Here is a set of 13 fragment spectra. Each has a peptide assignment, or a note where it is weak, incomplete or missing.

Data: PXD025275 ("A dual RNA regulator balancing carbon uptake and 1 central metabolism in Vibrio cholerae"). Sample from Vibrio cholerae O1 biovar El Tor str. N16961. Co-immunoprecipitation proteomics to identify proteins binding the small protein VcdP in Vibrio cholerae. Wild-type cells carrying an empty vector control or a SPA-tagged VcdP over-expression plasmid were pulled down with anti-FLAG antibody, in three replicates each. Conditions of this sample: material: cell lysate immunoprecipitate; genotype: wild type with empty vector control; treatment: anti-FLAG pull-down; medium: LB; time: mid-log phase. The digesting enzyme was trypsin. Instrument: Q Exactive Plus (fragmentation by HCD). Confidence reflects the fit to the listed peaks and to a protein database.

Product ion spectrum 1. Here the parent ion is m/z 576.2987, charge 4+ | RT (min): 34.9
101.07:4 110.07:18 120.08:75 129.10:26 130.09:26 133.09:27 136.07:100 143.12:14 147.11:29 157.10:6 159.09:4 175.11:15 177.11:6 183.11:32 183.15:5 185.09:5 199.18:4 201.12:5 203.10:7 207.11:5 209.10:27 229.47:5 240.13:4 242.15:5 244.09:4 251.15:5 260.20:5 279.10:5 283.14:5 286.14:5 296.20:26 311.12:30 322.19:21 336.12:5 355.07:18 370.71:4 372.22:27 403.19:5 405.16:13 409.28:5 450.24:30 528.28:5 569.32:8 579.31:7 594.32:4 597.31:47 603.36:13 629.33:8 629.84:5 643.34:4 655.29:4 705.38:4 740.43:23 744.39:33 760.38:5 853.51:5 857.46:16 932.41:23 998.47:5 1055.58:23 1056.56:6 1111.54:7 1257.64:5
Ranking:
  AHIQFYDGITTSDIHETIIK: confident
Formula: C104H160N26O33 | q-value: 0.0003 | Measured neutral mass: 2301.166 Da
Interpreted peaks:
147.11  y1 +K
260.20  y2 +I
603.36  y5 +ETI
740.43  y6 +H
370.71  y6++
853.51  y7 +I
1055.58  y9 +SD
528.28  y9++
629.33  y11++ +TT
744.39  y19+++
209.10  b2 +AH
322.19  b3 +I
450.24  b4 +Q
597.31  b5 +F
760.38  b6 +Y
932.41  b8 +DG
129.10  y1-H2O
130.09  y1-NH3
705.38  y13-H2O++
569.32  a5
175.11  int TT-CO
185.09  int TT-H2O
203.10  int TT
242.15  int IQ
251.15  int HI
279.10  int YD
286.14  int DGI
336.12  int YDG
405.16  int TTSD
101.07  immonium Q
110.07  immonium H
120.08  immonium F
136.07  immonium Y

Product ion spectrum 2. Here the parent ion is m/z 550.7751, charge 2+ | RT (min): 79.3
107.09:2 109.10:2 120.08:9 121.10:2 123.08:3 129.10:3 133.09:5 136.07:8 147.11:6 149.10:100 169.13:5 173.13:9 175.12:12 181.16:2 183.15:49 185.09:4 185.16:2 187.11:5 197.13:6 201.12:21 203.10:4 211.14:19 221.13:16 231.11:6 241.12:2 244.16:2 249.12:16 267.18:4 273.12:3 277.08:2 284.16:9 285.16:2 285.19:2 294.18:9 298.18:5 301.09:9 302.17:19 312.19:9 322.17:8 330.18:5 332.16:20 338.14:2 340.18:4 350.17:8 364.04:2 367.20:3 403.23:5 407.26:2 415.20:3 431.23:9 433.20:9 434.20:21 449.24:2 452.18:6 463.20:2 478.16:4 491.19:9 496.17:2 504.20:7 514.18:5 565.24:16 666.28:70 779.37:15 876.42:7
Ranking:
  (-17.03)-QIPITMGSDR: confident
Formula: C46H77N13O16S | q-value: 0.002 | Measured neutral mass: 1099.536 Da
Interpreted peaks:
175.12  y1 +R
434.20  y4 +GSD
565.24  y5 +M
666.28  y6 +T
779.37  y7 +I
876.42  y8 +P
322.17  b3 +(-17.03)-QIP
273.12  y2-NH3
197.13  a2
294.18  a3
312.19  int PIT

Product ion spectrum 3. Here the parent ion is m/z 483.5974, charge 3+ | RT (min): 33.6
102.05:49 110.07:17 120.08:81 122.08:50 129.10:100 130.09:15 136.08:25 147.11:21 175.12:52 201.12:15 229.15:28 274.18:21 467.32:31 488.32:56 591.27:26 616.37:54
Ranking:
  KAEFDLEQTIVR: probable
Formula: C64H105N17O21 | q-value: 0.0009 | Measured neutral mass: 1447.770 Da
Interpreted peaks:
175.12  y1 +R
274.18  y2 +V
488.32  y4 +TI
616.37  y5 +Q
591.27  b5
102.05  immonium E
120.08  immonium F

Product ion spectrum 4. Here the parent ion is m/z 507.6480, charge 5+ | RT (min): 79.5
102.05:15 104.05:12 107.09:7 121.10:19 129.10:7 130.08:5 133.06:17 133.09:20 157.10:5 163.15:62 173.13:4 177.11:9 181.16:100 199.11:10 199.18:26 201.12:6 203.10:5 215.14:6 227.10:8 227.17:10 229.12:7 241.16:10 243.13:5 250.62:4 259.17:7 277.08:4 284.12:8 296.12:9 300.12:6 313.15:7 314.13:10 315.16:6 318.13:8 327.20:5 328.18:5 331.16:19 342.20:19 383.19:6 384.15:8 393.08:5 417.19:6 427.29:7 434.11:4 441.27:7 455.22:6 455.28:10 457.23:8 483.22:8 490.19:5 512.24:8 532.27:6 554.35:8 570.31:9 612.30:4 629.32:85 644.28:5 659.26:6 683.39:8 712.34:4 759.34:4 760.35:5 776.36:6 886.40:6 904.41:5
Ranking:
  TTDVTGSIELPEGVEMVM(+15.99)PGDNVK: likely
  TTDVTGSIELPEGVEM(+15.99)VMPGDNVK: unlikely
Measured neutral mass: 2533.204 Da
Interpreted peaks (first sequence):
532.27  y5
629.32  y6 +P
315.16  y6++
776.36  y7 +M(+15.99)
203.10  b2 +TT
318.13  b3 +D
417.19  b4 +V
904.41  b9
129.10  y1-H2O
130.08  y1-NH3
612.30  y6-NH3
759.34  y7-NH3
300.12  b3-H2O
644.28  b7-H2O
886.40  b9-H2O
284.12  int PEG
383.19  int PEGV
384.15  int PGDN
483.22  int PGDNV
102.05  immonium E
104.05  immonium M

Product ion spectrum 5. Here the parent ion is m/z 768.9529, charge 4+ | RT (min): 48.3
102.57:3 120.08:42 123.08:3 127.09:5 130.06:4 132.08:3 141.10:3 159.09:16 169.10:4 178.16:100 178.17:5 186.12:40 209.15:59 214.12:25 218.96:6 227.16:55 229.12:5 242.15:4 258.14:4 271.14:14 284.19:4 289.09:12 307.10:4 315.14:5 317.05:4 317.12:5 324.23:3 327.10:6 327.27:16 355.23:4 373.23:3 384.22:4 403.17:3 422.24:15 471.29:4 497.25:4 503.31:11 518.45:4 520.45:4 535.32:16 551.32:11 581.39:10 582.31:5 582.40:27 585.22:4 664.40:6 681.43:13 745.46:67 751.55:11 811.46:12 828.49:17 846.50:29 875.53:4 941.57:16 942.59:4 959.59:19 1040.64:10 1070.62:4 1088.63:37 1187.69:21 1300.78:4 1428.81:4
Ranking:
  NVGLLAIFIVFAISWGALVEITPLIFQK: confident
Formula: C152H238N32O35 | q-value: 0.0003 | Measured neutral mass: 3071.782 Da
Interpreted peaks:
422.24  y3 +FQK
535.32  y4 +I
745.46  y6 +PL
373.23  y6++
846.50  y7 +T
959.59  y8 +I
1088.63  y9 +E
1187.69  y10 +V
1300.78  y11 +L
1428.81  y13 +GA
214.12  b2 +NV
271.14  b3 +G
384.22  b4 +L
681.43  b7 +LAI
828.49  b8 +F
941.57  b9 +I
1040.64  b10 +V
258.14  y2-NH3
471.29  y8-H2O++
1070.62  y9-H2O
551.32  b6-NH3
664.40  b7-NH3
811.46  b8-NH3
186.12  a2
229.12  int VE
242.15  int GAL
284.19  int GLL
315.14  int WGA
324.23  int PLI
355.23  int GLLA
120.08  immonium F
159.09  immonium W

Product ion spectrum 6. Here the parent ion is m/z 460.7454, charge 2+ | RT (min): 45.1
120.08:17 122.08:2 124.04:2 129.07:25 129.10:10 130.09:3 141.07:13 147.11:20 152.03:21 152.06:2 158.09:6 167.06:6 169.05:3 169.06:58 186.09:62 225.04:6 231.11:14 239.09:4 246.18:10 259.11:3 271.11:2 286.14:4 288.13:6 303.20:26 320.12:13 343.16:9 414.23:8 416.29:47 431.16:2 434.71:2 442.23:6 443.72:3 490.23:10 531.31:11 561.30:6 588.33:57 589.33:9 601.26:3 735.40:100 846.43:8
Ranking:
  GQFGDLGVK: confident
Formula: C41H65N11O13 | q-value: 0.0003 | Measured neutral mass: 919.476 Da
Interpreted peaks:
147.11  y1 +K
246.18  y2 +V
303.20  y3 +G
416.29  y4 +L
531.31  y5 +D
588.33  y6 +G
735.40  y7 +F
186.09  b2 +GQ
129.10  y1-H2O
130.09  y1-NH3
846.43  y8-NH3
169.06  b2-NH3
601.26  b6-NH3
158.09  a2
286.14  int GDL
320.12  int FGD
343.16  int GDLG
120.08  immonium F

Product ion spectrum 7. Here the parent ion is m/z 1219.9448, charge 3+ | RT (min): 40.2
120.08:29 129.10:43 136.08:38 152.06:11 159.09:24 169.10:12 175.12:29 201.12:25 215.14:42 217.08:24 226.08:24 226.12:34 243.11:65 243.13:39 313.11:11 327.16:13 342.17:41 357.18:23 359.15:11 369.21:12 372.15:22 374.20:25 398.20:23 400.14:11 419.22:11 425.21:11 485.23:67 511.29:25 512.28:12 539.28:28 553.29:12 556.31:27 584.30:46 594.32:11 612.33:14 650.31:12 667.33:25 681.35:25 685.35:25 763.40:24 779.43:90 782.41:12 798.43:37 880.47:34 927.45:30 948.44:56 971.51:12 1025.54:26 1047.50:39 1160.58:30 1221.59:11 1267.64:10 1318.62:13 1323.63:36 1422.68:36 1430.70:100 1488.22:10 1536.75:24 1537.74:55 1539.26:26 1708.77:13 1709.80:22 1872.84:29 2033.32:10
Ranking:
  LENQVTLPQTAITYTLYGDNVYIVSEENGEKR: probable
Formula: C161H253N41O56 | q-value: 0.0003 | Measured neutral mass: 3656.813 Da
Interpreted peaks:
175.12  y1 +R
948.44  y8
1047.50  y9 +V
1160.58  y10 +I
1323.63  y11 +Y
1536.75  y13 +NV
1430.70  y25++
1537.74  y27++ +TL
243.13  b2 +LE
357.18  b3 +N
485.23  b4 +Q
584.30  b5 +V
685.35  b6 +T
798.43  b7 +L
667.33  b6-H2O
215.14  a2
556.31  a5
201.12  int VT
217.08  int SE
226.12  int PQ
243.11  int NQ
327.16  int PQT
342.17  int NQV
398.20  int PQTA
511.29  int PQTAI
612.33  int PQTAIT
136.08  immonium Y

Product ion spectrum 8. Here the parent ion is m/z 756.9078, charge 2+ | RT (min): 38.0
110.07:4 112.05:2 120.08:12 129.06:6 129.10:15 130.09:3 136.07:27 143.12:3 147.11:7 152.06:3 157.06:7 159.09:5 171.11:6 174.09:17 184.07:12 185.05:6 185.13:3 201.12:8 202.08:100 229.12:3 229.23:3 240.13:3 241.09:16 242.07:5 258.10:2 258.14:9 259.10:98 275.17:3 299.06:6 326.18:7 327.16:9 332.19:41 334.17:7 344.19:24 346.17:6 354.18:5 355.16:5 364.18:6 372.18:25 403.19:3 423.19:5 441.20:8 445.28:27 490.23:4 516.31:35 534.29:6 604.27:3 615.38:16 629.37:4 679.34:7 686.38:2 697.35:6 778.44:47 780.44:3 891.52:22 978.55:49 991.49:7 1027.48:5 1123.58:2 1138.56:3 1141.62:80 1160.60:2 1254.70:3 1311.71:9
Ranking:
  NSGIYSIYVAIGQK: confident
Formula: C69H109N17O21 | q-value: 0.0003 | Measured neutral mass: 1511.801 Da
Interpreted peaks:
147.11  y1 +K
275.17  y2 +Q
332.19  y3 +G
445.28  y4 +I
516.31  y5 +A
615.38  y6 +V
778.44  y7 +Y
891.52  y8 +I
978.55  y9 +S
1141.62  y10 +Y
1254.70  y11 +I
1311.71  y12 +G
202.08  b2 +NS
259.10  b3 +G
372.18  b4 +I
129.10  y1-H2O
130.09  y1-NH3
258.14  y2-NH3
184.07  b2-H2O
185.05  b2-NH3
241.09  b3-H2O
242.07  b3-NH3
354.18  b4-H2O
355.16  b4-NH3
604.27  b6-H2O
174.09  a2
344.19  a4
143.12  int GI-CO
171.11  int GI
185.13  int AI
201.12  int SI
334.17  int GIY
346.17  int IYS-H2O
364.18  int IYS
136.07  immonium Y

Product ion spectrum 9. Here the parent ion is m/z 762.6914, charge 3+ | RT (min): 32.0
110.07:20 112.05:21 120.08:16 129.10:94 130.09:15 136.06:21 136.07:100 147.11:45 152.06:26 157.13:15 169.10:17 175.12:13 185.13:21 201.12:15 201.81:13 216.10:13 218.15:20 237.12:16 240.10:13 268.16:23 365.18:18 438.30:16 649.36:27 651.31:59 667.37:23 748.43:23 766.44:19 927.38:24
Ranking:
  LANTPAVVVTDDYEM(+15.99)GTQM(+15.99)AK: probable
Formula: C96H156N24O36S2 | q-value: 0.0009 | Measured neutral mass: 2285.052 Da
Interpreted peaks:
147.11  y1 +K
218.15  y2 +A
365.18  y3 +M(+15.99)
651.31  y6 +GTQ
927.38  y8 +EM(+15.99)
185.13  b2 +LA
667.37  b7
766.44  b8 +V
129.10  y1-H2O
130.09  y1-NH3
201.12  y2-NH3
649.36  b7-H2O
748.43  b8-H2O
157.13  a2
169.10  int PA
216.10  int NT
268.16  int PAV
136.07  immonium Y

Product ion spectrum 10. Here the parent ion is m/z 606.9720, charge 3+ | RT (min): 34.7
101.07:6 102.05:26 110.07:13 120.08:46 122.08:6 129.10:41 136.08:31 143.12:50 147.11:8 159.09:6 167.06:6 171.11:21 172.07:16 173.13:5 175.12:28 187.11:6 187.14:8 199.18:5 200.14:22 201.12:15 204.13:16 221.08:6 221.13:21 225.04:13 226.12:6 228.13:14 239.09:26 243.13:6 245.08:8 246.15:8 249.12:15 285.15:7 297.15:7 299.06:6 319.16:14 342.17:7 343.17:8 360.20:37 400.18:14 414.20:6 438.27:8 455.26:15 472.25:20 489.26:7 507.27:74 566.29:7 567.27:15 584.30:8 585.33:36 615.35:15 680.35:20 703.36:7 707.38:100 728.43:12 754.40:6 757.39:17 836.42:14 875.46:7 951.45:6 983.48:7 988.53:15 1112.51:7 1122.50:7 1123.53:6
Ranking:
  AVGNLELGNDEVTFNAR: confident
Formula: C77H123N23O28 | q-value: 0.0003 | Measured neutral mass: 1817.894 Da
Interpreted peaks:
175.12  y1 +R
246.15  y2 +A
360.20  y3 +N
507.27  y4 +F
707.38  y6 +VT
836.42  y7 +E
951.45  y8 +D
1122.50  y10 +GN
171.11  b2 +AV
228.13  b3 +G
342.17  b4 +N
455.26  b5 +L
584.30  b6 +E
754.40  b8 +LG
983.48  b10 +ND
1112.51  b11 +E
343.17  y3-NH3
566.29  b6-H2O
567.27  b6-NH3
680.35  b7-NH3
143.12  a2
200.14  a3
172.07  int GN
173.13  int VT-CO
201.12  int VT
221.13  int TF-CO
243.13  int LE
245.08  int DE
249.12  int TF
285.15  int GNL
400.18  int LGND
414.20  int GNLE
102.05  immonium E
120.08  immonium F

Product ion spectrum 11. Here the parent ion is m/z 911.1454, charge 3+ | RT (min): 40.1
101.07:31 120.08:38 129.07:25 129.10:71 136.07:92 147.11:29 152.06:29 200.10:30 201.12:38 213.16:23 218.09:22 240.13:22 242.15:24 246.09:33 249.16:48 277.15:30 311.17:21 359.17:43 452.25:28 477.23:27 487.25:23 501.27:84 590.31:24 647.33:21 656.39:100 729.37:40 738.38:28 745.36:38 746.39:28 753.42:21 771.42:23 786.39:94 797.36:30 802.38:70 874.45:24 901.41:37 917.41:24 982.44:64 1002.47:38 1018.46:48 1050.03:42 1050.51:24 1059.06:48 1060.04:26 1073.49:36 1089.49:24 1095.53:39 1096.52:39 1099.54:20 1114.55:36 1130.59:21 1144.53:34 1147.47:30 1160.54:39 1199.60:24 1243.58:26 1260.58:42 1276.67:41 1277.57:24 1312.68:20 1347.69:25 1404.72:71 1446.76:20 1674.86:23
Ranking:
  GAASSLQGSDAIGGIVAFETKDPADILK: probable
Formula: C119H195N31O42 | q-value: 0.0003 | Measured neutral mass: 2730.414 Da
Interpreted peaks:
147.11  y1 +K
656.39  y6
771.42  y7 +D
1276.67  y11
1059.06  y21++
129.07  b2 +GA
200.10  b3 +A
487.25  b6 +SSL
129.10  y1-H2O
753.42  y7-H2O
101.07  a2
120.08  immonium F

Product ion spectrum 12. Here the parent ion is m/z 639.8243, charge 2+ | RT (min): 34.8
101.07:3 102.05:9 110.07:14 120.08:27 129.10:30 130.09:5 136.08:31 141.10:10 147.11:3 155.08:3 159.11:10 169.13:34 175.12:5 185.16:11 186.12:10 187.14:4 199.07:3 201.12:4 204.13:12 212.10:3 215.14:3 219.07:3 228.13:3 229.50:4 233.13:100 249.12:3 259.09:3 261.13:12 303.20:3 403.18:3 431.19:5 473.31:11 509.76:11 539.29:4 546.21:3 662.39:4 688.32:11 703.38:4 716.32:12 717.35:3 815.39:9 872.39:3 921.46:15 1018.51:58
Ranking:
  M(+15.99)IPGFEDGIVGK: confident
Formula: C57H91N13O18S | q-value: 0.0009 | Measured neutral mass: 1277.634 Da
Interpreted peaks:
147.11  y1 +K
204.13  y2 +G
303.20  y3 +V
473.31  y5 +GI
921.46  y9
1018.51  y10 +P
509.76  y10++
261.13  b2 +M(+15.99)I
129.10  y1-H2O
130.09  y1-NH3
186.12  y2-H2O
233.13  a2
155.08  int PG
431.19  int PGFE
546.21  int PGFED
102.05  immonium E
120.08  immonium F

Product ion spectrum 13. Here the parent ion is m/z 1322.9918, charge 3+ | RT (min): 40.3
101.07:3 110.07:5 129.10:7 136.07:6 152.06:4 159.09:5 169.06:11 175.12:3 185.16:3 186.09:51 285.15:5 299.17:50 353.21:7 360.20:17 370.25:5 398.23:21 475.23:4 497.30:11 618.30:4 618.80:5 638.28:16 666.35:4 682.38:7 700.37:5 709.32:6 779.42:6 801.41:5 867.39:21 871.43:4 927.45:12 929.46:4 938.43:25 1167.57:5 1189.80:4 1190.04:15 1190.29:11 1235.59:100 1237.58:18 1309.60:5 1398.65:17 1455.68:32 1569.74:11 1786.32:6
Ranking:
  GQLVVNANYQTQVEHIYAVGDVIGYPSLASAAYDQGR: probable
Formula: C176H268N48O57 | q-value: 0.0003 | Measured neutral mass: 3965.954 Da
Interpreted peaks:
175.12  y1 +R
360.20  y3 +QG
475.23  y4 +D
638.28  y5 +Y
709.32  y6 +A
867.39  y8 +SA
938.43  y9 +A
1235.59  y12 +PSL
618.30  y12++
1398.65  y13 +Y
1455.68  y14 +G
186.09  b2 +GQ
299.17  b3 +L
398.23  b4 +V
497.30  b5 +V
682.38  b7 +NA
169.06  b2-NH3
370.25  a4
285.15  int VNA
101.07  immonium Q
110.07  immonium H
136.07  immonium Y
618.80  y12++ iso1